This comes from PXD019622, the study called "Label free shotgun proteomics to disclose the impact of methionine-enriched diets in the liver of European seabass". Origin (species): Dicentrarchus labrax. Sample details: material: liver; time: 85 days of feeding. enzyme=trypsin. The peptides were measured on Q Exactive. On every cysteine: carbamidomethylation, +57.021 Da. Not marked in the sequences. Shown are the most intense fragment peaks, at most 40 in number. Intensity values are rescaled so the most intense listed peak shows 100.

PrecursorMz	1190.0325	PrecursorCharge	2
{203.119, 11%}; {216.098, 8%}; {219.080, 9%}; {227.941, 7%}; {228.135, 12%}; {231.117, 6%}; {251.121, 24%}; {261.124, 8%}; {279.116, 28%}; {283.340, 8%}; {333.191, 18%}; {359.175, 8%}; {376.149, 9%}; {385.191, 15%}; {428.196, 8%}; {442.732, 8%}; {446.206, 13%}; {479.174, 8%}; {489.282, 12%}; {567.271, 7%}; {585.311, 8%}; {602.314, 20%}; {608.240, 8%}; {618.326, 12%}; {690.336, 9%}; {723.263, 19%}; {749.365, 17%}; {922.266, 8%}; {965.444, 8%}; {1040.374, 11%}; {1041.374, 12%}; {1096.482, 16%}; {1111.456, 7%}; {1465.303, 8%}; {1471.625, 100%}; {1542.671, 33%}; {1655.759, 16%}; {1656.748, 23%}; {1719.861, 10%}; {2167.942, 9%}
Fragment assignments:
ion	m/z
y12+	1471.63
y13+	1542.67
b2+	279.12
a2+	251.12
int PYDMTD	723.26
y2+	333.19
y6+	749.37
y9+	1096.48
y14+	1655.76
int MVQS	446.21
y4+	489.28
y5+	618.33
int VQ	228.14
int PYD	376.15
int SM	219.08
int QS	216.10
int MVQ	359.18
int PYDMT	608.24
int PY	261.12
y8+	965.44
int MV	231.12
Top hit: FMVQSMLAPYDMTDMEGVWK, probability 0.99
Mods: none; Precursor error: +2.1 ppm; Explained intensity: 66%; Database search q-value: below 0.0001; Protein match: MSP domain-containing protein (A0A8C4H6X6); Location: 81-100; Protein's organism: Dicentrarchus labrax; Order taken from the database: F1-M2, V3-M6, P9-D11, T13-D14, G17-V18, W19-K20